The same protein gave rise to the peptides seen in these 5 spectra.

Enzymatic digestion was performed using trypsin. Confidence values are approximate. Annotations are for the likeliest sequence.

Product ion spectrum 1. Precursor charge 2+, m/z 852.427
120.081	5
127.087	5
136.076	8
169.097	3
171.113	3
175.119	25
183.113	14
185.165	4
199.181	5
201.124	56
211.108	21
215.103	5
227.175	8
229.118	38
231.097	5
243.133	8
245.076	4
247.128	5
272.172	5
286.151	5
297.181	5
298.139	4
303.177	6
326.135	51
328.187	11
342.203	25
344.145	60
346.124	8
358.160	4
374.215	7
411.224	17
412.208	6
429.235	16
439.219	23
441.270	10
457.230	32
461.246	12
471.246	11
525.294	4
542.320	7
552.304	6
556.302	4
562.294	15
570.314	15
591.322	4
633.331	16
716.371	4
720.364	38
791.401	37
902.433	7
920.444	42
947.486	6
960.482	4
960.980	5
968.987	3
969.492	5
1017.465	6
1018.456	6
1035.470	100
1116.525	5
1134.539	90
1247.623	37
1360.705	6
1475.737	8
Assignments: 175.119 y1, 303.177 y2, 374.215 y3, 461.246 y4, 562.294 y5, 633.331 y6, 720.364 y7, 791.401 y8, 920.444 y9, 1035.470 y10, 1134.539 y11, 1247.623 y12, 1360.705 y13, 1475.737 y14, 229.118 b2, 344.145 b3, 457.230 b4, 570.314 b5, 286.151 y2-NH3, 902.433 y9-H2O, 1017.465 y10-H2O, 1116.525 y11-H2O, 211.108 b2-H2O, 326.135 b3-H2O, 439.219 b4-H2O, 552.304 b5-H2O, 201.124 a2, 429.235 a4, 542.320 a5, 199.181 internal LL-CO, 215.103 internal VD, 227.175 internal LL, 245.076 internal DE, 328.187 internal VDL, 342.203 internal DLL, 441.270 internal VDLL
Interpretation: EVDLLVDEASATSAQR
Match confidence: 0.99
Next best: none close

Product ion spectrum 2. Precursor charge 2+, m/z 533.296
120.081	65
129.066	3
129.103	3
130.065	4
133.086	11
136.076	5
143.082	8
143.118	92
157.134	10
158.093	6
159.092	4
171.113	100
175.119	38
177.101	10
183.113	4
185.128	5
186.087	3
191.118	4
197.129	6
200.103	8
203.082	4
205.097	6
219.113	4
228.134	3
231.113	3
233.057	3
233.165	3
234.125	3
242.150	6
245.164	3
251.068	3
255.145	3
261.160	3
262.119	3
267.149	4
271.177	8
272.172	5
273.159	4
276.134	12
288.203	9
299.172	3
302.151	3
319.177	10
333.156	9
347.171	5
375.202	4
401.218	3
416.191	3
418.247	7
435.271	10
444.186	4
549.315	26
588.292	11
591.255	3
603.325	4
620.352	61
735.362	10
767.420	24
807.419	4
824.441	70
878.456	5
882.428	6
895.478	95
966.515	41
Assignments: 175.119 y1, 288.203 y2, 435.271 y3, 549.315 y4, 620.352 y5, 767.420 y6, 824.441 y7, 895.478 y8, 966.515 y9, 171.113 b2, 242.150 b3, 299.172 b4, 158.093 y1-NH3, 271.177 y2-NH3, 418.247 y3-NH3, 603.325 y5-NH3, 807.419 y7-NH3, 878.456 y8-NH3, 143.118 a2, 129.066 internal AG, 143.082 internal AA, 177.101 internal GF-CO, 186.087 internal AN, 191.118 internal FA-CO, 200.103 internal AAG, 205.097 internal GF, 219.113 internal FA, 233.165 internal FL-CO, 234.125 internal NF-CO, 261.160 internal FL, 262.119 internal NF, 276.134 internal AGF, 333.156 internal FAN, 347.171 internal AAGF, 375.202 internal NFL, 120.081 Imm-F
Interpretation: VAAGFANFLR
Match confidence: 0.99
Next best: none close

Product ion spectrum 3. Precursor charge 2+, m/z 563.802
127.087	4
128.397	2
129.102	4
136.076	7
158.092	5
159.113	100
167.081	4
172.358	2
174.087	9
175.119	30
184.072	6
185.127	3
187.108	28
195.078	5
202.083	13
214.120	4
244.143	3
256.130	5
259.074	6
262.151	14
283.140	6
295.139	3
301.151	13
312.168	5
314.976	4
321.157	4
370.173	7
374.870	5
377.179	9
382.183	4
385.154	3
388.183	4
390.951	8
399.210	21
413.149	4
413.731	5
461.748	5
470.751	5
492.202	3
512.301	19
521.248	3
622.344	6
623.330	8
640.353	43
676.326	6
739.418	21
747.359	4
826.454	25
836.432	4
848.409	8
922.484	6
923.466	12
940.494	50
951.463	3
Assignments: 175.119 y1, 262.151 y2, 399.210 y3, 512.301 y4, 640.353 y5, 739.418 y6, 826.454 y7, 413.731 y7 2+, 940.494 y8, 470.751 y8 2+, 187.108 b2, 301.151 b3, 388.183 b4, 158.092 y1-NH3, 244.143 y2-H2O, 382.183 y3-NH3, 622.344 y5-H2O, 623.330 y5-NH3, 312.168 y5-NH3 2+, 922.484 y8-H2O, 923.466 y8-NH3, 461.748 y8-H2O 2+, 283.140 b3-H2O, 370.173 b4-H2O, 159.113 a2, 174.087 internal NS-CO, 184.072 internal NS-H2O, 202.083 internal NS, 214.120 internal VN
Interpretation: SVNSVQLHSR
Match confidence: 0.99
Next best: none close

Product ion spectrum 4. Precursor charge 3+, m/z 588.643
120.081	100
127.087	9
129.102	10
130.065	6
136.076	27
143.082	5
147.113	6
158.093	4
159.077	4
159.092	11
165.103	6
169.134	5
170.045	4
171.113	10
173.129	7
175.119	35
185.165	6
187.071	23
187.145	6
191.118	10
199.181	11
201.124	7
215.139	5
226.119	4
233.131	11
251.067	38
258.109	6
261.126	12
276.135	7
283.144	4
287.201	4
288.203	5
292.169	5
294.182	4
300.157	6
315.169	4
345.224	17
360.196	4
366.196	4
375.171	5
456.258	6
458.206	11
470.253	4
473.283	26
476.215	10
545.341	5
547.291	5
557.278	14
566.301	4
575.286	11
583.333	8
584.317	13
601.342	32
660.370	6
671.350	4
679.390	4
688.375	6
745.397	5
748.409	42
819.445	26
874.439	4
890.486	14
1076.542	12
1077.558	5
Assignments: 175.119 y1, 288.203 y2, 345.224 y3, 473.283 y4, 601.342 y5, 748.409 y6, 819.445 y7, 890.486 y8, 1076.542 y10, 261.126 b2, 375.171 b3, 476.215 b4, 575.286 b5, 688.375 b6, 745.397 b7, 874.439 b8, 158.093 y1-NH3, 456.258 y4-NH3, 584.317 y5-NH3, 366.196 y6-NH3 2+, 458.206 b4-H2O, 557.278 b5-H2O, 671.350 b6-NH3, 233.131 a2, 547.291 a5, 660.370 a6, 143.082 internal AA, 159.077 internal GE-CO, 171.113 internal IG, 173.129 internal TV-CO, 187.071 internal GE, 201.124 internal TV, 258.109 internal GEA, 276.135 internal FQ, 300.157 internal IGE, 315.169 internal NTV, 120.081 Imm-F
Interpretation: M[Oxidation]LNTVIGEAAFQQGLR
Match confidence: 0.99
Next best: none close

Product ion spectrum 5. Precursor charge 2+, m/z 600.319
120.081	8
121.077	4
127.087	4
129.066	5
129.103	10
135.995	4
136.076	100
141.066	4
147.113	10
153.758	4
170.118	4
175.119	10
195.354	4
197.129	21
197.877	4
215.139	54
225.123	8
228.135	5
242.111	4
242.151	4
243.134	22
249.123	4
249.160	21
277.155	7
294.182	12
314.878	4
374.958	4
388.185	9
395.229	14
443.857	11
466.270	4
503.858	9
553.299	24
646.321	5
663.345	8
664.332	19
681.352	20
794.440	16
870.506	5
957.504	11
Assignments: 147.113 y1, 294.182 y2, 395.229 y3, 466.270 y4, 553.299 y5, 277.155 y5 2+, 681.352 y6, 794.440 y7, 957.504 y8, 243.134 b2, 129.103 y1-H2O, 663.345 y6-H2O, 664.332 y6-NH3, 225.123 b2-H2O, 388.185 b3-H2O, 215.139 a2, 242.151 internal IQ, 249.123 internal TF, 120.081 Imm-F, 136.076 Imm-Y
Interpretation: ELYIQSATFK
Match confidence: 0.99
Next best: none close

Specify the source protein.
Aminopeptidase (PTSG_02947, F2U3T3, Salpingoeca rosetta).

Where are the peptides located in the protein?
SVNSVQLHSR (47-56), ELYIQSATFK (57-66), EVDLLVDEASATSAQR (286-301), MLNTVIGEAAFQQGLR (405-420), VAAGFANFLR (856-865).

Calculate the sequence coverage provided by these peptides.
Residues covered: 62; residues in the protein: 878; coverage: 7%.